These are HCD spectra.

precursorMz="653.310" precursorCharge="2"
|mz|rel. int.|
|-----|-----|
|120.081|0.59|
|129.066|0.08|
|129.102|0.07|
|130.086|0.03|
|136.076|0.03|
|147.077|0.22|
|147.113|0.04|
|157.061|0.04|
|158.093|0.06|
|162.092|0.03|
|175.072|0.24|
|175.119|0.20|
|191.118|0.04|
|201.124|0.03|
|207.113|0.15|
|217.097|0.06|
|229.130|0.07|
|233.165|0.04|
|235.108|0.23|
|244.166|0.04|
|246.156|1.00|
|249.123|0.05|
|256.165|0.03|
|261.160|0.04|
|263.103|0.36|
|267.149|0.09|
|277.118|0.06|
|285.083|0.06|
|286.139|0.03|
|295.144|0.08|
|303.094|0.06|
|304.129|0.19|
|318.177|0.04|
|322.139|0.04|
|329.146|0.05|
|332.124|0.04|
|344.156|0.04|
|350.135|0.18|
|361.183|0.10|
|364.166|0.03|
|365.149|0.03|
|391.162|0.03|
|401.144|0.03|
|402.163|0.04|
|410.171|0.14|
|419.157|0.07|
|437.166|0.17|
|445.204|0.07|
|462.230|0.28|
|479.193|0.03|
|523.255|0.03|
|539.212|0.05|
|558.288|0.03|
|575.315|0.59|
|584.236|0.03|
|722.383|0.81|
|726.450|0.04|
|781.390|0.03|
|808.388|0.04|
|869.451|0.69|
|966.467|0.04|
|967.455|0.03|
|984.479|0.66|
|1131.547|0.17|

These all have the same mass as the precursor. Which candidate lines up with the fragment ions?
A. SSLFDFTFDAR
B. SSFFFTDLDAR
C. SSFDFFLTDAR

C, sequence SSFDFFLTDAR.

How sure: high
Peaks accounted for: Imm-F = 120.081, a2 = 147.077, b2-18 = 157.061, y1-17 = 158.093, b2 = 175.072, y1 = 175.119, int(SF-28) = 207.113, int(SF-18) = 217.097, y2-17 = 229.130, int(FL-28) = 233.165, int(SF) = 235.108, y2 = 246.156, int(FL) = 261.160, int(FD) = 263.103, int(FF-28) = 267.149, int(FF) = 295.144, b3-18 = 304.129, b3 = 322.139, int(SFD-18) = 332.124, y3-17 = 344.156, int(SFD) = 350.135, y3 = 361.183, int(FDF) = 410.171, b4-18 = 419.157, b4 = 437.166, y4-17 = 445.204, y4 = 462.230, int(DFFL) = 523.255, y5-17 = 558.288, y5 = 575.315, b5 = 584.236, y6 = 722.383, y7 = 869.451, y8-18 = 966.467, y8-17 = 967.455, y8 = 984.479, y9 = 1131.547